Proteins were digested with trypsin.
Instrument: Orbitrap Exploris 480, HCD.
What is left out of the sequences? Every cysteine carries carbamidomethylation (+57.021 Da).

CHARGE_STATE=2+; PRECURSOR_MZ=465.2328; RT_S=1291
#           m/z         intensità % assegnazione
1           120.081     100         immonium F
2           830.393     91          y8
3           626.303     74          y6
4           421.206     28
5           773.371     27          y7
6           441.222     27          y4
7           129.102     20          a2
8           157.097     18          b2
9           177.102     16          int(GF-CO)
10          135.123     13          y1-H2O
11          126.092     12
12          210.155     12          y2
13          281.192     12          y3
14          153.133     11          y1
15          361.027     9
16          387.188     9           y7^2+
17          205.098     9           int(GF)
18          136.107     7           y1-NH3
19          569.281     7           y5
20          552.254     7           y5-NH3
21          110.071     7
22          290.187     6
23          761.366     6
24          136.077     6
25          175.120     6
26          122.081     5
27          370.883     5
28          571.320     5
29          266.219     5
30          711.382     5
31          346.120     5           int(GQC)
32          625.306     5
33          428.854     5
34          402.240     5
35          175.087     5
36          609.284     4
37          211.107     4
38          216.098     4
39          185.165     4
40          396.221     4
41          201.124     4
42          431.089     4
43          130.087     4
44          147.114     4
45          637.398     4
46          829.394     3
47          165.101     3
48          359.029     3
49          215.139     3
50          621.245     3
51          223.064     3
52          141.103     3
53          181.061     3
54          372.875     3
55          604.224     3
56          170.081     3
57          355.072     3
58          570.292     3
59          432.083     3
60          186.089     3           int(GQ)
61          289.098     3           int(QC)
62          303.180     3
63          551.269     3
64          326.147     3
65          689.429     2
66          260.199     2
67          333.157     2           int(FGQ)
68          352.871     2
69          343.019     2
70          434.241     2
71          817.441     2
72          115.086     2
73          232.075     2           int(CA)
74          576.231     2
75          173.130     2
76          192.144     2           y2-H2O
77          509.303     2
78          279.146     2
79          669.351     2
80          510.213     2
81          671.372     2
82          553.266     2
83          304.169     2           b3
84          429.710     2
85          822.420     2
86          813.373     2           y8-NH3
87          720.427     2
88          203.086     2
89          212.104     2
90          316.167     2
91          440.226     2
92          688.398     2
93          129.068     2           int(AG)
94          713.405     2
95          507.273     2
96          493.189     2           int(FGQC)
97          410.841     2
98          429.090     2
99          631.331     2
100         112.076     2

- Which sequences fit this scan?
  VGFGQCAGK(+6) [0.99]

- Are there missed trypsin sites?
  None were missed.

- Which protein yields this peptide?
  Fumarylacetoacetase (Fah, P35505), residues 403 to 411.

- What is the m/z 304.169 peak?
  The signal at m/z 304.169 corresponds to b3, namely the first 3 residues (VGF), charge 1+.